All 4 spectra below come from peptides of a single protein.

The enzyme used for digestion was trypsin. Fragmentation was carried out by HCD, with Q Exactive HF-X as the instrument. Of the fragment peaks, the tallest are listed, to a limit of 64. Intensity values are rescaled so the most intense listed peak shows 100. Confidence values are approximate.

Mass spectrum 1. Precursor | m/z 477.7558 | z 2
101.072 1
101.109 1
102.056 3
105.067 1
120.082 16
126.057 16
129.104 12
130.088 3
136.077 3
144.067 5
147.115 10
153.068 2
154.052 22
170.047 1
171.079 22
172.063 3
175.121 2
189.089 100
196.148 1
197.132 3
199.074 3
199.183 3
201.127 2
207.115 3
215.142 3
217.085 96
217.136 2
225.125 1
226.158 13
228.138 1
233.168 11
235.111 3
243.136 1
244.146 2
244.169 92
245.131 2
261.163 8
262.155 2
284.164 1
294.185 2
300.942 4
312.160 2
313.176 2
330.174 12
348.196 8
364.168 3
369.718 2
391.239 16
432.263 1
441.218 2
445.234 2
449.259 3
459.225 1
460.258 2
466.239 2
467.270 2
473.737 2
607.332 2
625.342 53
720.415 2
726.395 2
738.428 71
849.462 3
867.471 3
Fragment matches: 101.109 K immonium; 102.056 E immonium; 120.082 F immonium; 129.104 y1-H2O; 130.088 y1-NH3; 147.115 y1; 189.089 a2; 199.074 b2-H2O; 207.115 internal FS-CO; 215.142 internal EL-CO; 217.085 b2; 217.136 internal FP-CO; 225.125 internal EL-H2O; 226.158 y2-H2O; 233.168 internal LF-CO; 235.111 internal FS; 243.136 internal EL; 244.169 y2; 245.131 internal FP; 261.163 internal LF; 312.160 b3-H2O; 313.176 y5^2; 330.174 b3; 348.196 internal LFS; 369.718 y6^2; 391.239 y3; 459.225 b4-H2O; 460.258 y4-H2O; 607.332 y5-H2O; 625.342 y5; 720.415 y6-H2O; 738.428 y6; 849.462 y7-H2O; 867.471 y7
Peptide call: SELFSFPK - 99%

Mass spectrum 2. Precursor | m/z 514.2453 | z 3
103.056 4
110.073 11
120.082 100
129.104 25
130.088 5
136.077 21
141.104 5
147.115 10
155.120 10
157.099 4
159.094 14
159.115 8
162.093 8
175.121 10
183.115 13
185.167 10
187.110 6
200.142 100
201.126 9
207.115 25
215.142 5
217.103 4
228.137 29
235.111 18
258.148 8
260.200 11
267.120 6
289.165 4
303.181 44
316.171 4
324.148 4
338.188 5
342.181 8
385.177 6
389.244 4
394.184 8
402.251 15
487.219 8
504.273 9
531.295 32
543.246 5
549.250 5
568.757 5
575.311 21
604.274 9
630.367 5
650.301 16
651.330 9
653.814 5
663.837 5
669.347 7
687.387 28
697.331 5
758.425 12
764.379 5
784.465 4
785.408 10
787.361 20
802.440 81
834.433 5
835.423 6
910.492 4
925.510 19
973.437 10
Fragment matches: 110.073 H immonium; 120.082 F immonium; 136.077 Y immonium; 159.094 W immonium; 175.121 y1; 207.115 a2; 217.103 b2-H2O; 235.111 b2; 258.148 internal SVA; 303.181 y2; 316.171 b3-H2O; 385.177 y6-H2O^2; 394.184 y6^2; 487.219 y7^2; 549.250 y4; 568.757 y8^2; 604.274 y9^2; 650.301 y5; 653.814 y10^2; 697.331 y11^2; 787.361 y6; 973.437 y7
Peptide call: FSVAYWHTMDQR - 99%
Another precursor seems to contribute: LM[Oxidation]HGLTLAGVELNR/3 at m/z 513.96, with 289.165 y2; 402.251 y3; 531.295 y4; 630.367 y5; 669.347 b6; 687.387 y6; 758.425 y7; 910.492 b9

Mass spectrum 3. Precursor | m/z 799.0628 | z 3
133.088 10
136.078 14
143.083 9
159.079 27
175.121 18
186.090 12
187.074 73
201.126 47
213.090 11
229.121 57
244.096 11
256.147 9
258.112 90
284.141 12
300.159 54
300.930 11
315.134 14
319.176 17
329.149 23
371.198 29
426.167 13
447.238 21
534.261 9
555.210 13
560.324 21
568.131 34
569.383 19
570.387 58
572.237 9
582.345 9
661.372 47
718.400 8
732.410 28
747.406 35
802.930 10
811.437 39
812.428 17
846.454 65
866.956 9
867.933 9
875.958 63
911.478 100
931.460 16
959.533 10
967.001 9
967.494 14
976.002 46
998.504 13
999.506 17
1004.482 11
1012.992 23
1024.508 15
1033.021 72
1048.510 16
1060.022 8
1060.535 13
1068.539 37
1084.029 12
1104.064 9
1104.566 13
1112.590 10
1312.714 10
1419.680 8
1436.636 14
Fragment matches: 136.078 Y immonium; 175.121 y1; 201.126 a2; 229.121 b2; 300.159 b3; 315.134 internal AEN; 319.176 y3; 371.198 b4; 447.238 y4; 534.261 b5; 560.324 y5; 661.372 y6; 732.410 y7; 846.454 y8; 931.460 y17^2; 959.533 y9; 1004.482 y18-NH3^2; 1012.992 y18^2; 1048.510 y19^2; 1084.029 y20^2; 1419.680 y13; 1436.636 b13
Peptide call: DLAAYAENKTDDEINATLQSGR - 99%

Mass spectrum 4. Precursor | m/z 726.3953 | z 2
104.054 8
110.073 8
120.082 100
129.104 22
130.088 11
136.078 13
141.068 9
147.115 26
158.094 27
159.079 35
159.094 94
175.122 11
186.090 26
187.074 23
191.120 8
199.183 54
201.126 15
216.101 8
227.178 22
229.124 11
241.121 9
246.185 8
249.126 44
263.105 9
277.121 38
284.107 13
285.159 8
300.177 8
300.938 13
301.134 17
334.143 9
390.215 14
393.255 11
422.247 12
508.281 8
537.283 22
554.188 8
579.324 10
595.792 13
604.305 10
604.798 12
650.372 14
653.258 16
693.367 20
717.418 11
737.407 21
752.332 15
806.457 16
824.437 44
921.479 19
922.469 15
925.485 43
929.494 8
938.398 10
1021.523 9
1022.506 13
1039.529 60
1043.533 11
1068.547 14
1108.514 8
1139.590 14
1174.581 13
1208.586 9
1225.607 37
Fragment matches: 120.082 F immonium; 158.094 y1-NH3; 159.094 W immonium; 175.122 y1; 199.183 a2; 201.126 internal SL; 216.101 internal NT; 227.178 b2; 249.126 internal FT; 300.177 internal LW; 301.134 internal WN; 390.215 y3; 537.283 y4; 604.305 y10-H2O^2; 604.798 y10-NH3^2; 650.372 y5; 737.407 y6; 824.437 y7; 925.485 y8; 1021.523 y9-H2O; 1022.506 y9-NH3; 1039.529 y9; 1208.586 y10-NH3; 1225.607 y10
Peptide call: LLWNTSSLFTNR - 99%

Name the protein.
Xylose isomerase (xylA, A0AB35FZT3, Leuconostoc gelidum).

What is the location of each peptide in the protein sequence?
SELFSFPK (2-9), FSVAYWHTMDQR (44-55), LLWNTSSLFTNR (139-150), DLAAYAENKTDDEINATLQSGR (409-430).

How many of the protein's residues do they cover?
A total of 54 of 448 residues (12%).